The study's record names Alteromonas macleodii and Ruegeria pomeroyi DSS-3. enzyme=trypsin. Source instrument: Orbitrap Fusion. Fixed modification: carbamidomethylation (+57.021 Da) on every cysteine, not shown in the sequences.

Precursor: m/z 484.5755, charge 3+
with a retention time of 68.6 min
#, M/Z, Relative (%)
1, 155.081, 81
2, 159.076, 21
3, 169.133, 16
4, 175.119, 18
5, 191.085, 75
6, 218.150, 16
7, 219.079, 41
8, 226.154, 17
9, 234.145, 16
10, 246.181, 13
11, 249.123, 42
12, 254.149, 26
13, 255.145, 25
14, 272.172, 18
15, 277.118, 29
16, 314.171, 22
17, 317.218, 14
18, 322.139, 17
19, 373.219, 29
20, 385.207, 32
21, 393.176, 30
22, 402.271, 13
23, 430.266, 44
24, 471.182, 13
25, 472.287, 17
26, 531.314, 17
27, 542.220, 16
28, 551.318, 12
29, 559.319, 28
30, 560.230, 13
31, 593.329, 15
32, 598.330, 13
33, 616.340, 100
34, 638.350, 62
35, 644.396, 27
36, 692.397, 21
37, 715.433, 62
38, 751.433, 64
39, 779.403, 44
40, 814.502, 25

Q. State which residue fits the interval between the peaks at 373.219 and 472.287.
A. The residue mass of valine (V) is 99.068, which matches the gap of 99.068.

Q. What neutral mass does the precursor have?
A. The m/z less the proton mass (1.00728), all multiplied by 3, is 1450.705 Da.

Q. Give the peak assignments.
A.
175.119 y(1)
272.172 y(2)
373.219 y(3)
472.287 y(4)
559.319 y(5)
616.340 y(6)
779.403 y(7)
159.076 b(2)
560.230 b(7)
255.145 y(2)-NH3
598.330 y(6)-H2O
471.182 b(6)-H2O
542.220 b(7)-H2O
385.207 int. SVTP

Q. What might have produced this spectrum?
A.
  SASDAGALYGSVTPR, confident, 99%
Likely co-fragmented peptide: GPVAIEAIAK, 2+, precursor 484.79. Ions: b(2) 155.081, y(2) 218.150, b(3) 254.149, y(4) 402.271, y(5) 531.314, b(7) 638.350, y(6) 644.396, y(7) 715.433, b(8) 751.433, y(8) 814.502